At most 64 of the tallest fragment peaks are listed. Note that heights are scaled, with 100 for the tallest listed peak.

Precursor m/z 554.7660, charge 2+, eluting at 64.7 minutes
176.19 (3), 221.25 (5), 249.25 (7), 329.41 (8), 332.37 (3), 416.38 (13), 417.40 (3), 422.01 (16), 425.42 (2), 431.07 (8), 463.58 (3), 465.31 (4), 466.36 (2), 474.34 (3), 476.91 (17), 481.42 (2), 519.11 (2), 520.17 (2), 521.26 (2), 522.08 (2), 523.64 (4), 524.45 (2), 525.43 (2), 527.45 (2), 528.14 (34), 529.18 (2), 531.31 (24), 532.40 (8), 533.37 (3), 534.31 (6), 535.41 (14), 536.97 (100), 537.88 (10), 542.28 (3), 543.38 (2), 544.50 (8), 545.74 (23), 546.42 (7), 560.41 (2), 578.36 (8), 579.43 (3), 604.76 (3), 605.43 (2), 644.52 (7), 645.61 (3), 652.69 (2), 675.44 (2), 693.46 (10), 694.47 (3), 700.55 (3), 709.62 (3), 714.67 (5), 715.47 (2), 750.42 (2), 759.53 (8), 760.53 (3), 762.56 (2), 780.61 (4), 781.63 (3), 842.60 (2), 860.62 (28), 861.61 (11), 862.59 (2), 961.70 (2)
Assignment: no reliable match

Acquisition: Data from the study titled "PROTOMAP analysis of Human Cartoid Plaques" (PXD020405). Sample organism: Homo sapiens. Sample conditions: material: carotid atherosclerotic plaque tissue; clinical group: carotid atherosclerosis; method: SDS-PAGE in-gel tryptic digest, label-free LC-MS/MS; fraction: gel band 1. Cleaved with trypsin. Tandem mass spectra were obtained by CID. Fragment tolerance: 0.5 m/z.